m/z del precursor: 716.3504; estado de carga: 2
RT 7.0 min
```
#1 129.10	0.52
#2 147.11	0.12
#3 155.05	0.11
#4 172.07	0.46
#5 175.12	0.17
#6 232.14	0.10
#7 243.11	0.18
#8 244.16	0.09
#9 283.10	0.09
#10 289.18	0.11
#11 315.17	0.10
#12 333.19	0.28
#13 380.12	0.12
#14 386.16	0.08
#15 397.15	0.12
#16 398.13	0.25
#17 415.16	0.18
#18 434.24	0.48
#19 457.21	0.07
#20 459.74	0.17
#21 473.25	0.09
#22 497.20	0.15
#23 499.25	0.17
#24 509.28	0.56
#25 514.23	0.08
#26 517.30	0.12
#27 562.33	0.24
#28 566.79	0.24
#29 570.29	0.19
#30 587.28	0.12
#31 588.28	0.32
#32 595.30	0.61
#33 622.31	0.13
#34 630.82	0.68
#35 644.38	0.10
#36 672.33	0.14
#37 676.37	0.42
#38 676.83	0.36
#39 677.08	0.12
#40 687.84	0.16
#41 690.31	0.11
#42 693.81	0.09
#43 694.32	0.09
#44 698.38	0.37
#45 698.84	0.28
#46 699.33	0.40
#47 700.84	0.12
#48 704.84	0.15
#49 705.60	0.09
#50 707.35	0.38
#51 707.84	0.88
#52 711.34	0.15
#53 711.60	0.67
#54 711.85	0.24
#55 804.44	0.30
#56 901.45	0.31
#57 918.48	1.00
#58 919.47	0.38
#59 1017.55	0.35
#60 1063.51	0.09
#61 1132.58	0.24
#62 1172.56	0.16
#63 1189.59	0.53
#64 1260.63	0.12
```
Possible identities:
#1 GNAGDVNQNKTTGR 0.99
Mods: none; Elemental formula: C55H94N22O23; Precursor error: +0.0 ppm; Explained intensity: 63%; Cleavages seen: 13 of 13; From protein: DUF7088 domain-containing protein (Amuc_0005, B2UL63); Observed mass: 1430.686 Da; Order taken from the database: none
Fragment matches:
```
#1 129.10	0.52 <unknown>
#2 147.11	0.12 <unknown>
#3 155.05	0.11 <b2-NH3>
#4 172.07	0.46 <b2>
#5 175.12	0.17 <y1>
#6 232.14	0.10 <y2>
#7 243.11	0.18 <b3>
#8 244.16	0.09 <unknown>
#9 283.10	0.09 <b4-NH3>
#10 289.18	0.11 <unknown>
#11 315.17	0.10 <unknown>
#12 333.19	0.28 <y3>
#13 380.12	0.12 <unknown>
#14 386.16	0.08 <unknown>
#15 397.15	0.12 <b5-H2O>
#16 398.13	0.25 <b5-NH3>
#17 415.16	0.18 <b5>
#18 434.24	0.48 <y4>
#19 457.21	0.07 <internal DVNQ>
#20 459.74	0.17 <y8^2>
#21 473.25	0.09 <unknown>
#22 497.20	0.15 <b6-NH3>
#23 499.25	0.17 <unknown>
#24 509.28	0.56 <y9^2>
#25 514.23	0.08 <b6>
#26 517.30	0.12 <unknown>
#27 562.33	0.24 <y5>
#28 566.79	0.24 <y10^2>
#29 570.29	0.19 <unknown>
#30 587.28	0.12 <unknown>
#31 588.28	0.32 <unknown>
#32 595.30	0.61 <y11^2>
#33 622.31	0.13 <y12-NH3^2>
#34 630.82	0.68 <y12^2>
#35 644.38	0.10 <unknown>
#36 672.33	0.14 <unknown>
#37 676.37	0.42 <y6>
#38 676.83	0.36 <unknown>
#39 677.08	0.12 <unknown>
#40 687.84	0.16 <y13^2>
#41 690.31	0.11 <unknown>
#42 693.81	0.09 <unknown>
#43 694.32	0.09 <unknown>
#44 698.38	0.37 <unknown>
#45 698.84	0.28 <unknown>
#46 699.33	0.40 <unknown>
#47 700.84	0.12 <unknown>
#48 704.84	0.15 <unknown>
#49 705.60	0.09 <unknown>
#50 707.35	0.38 <precursor-H2O^2>
#51 707.84	0.88 <precursor-NH3^2>
#52 711.34	0.15 <unknown>
#53 711.60	0.67 <unknown>
#54 711.85	0.24 <unknown>
#55 804.44	0.30 <y7>
#56 901.45	0.31 <y8-NH3>
#57 918.48	1.00 <y8>
#58 919.47	0.38 <unknown>
#59 1017.55	0.35 <y9>
#60 1063.51	0.09 <unknown>
#61 1132.58	0.24 <y10>
#62 1172.56	0.16 <y11-NH3>
#63 1189.59	0.53 <y11>
#64 1260.63	0.12 <y12>
```

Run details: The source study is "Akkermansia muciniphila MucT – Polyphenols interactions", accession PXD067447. Source species: Akkermansia muciniphila ATCC BAA-835. Experimental condition: strain: MucT (ATCC BAA-835); material: cells; medium: basal medium; treatment: vehicle control; time: 21 h. The protein sample was treated with trypsin for digestion. Spectra were recorded on Orbitrap Exploris 480 using HCD fragmentation.